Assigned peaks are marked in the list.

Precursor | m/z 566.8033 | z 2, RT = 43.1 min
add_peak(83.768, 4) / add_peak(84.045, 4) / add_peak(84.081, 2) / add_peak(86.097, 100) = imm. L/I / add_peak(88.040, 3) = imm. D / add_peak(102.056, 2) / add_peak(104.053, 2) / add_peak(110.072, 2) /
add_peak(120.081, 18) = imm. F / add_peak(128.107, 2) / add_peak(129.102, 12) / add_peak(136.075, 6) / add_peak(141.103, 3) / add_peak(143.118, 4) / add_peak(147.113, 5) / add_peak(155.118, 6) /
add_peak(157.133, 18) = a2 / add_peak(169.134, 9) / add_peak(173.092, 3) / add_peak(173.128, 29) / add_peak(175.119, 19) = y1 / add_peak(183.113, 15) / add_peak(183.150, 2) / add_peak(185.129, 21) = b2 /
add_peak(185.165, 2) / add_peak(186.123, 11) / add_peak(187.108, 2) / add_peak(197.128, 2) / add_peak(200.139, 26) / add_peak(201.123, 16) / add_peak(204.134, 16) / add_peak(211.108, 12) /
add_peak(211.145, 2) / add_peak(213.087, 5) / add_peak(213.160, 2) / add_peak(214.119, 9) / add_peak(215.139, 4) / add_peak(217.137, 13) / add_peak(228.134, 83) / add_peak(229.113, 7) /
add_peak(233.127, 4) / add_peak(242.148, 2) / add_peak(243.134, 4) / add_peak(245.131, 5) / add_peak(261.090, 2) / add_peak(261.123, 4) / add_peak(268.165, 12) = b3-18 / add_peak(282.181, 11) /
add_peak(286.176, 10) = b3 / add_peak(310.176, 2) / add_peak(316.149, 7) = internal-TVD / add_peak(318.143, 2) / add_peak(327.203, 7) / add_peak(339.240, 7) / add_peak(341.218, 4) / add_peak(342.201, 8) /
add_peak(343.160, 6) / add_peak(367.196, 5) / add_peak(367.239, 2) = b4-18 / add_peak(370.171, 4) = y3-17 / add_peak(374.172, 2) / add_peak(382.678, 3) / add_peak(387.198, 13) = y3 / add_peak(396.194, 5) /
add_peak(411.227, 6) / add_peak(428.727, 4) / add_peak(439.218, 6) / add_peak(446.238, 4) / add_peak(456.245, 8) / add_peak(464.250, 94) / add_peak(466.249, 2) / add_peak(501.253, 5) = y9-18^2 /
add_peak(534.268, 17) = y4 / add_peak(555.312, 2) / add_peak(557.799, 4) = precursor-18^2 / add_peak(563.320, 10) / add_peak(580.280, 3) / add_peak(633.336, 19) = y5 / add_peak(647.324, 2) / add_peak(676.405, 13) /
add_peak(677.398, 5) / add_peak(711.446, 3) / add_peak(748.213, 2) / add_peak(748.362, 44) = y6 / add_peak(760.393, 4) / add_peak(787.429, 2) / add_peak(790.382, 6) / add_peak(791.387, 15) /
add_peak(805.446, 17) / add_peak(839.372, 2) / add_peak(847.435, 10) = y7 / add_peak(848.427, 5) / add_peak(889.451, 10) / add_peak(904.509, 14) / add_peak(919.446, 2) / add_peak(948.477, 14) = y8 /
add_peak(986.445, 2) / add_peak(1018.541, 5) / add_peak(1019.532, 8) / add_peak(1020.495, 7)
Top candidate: LATVDVFPDR
Probability correct: 0.99
Share of listed intensity explained: 34%; Cleavages seen: 7 of 9; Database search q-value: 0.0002; Order not fixed by the main ion series: L1-A2, P8-D9
Probably co-isolated: IMELEEELK (2+, m/z 567.29): 147.113 [y1], 245.131 [b2], 374.172 [b3], 647.324 [y5], 889.451 [y7], 1020.495 [y8]

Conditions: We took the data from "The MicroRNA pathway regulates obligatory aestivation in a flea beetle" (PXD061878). The sample derives from Psylliodes chrysocephalus. Experimental condition: material: whole body, adult females (pool of 4). Digestion enzyme: trypsin. Instrument and fragmentation method: Q Exactive, HCD.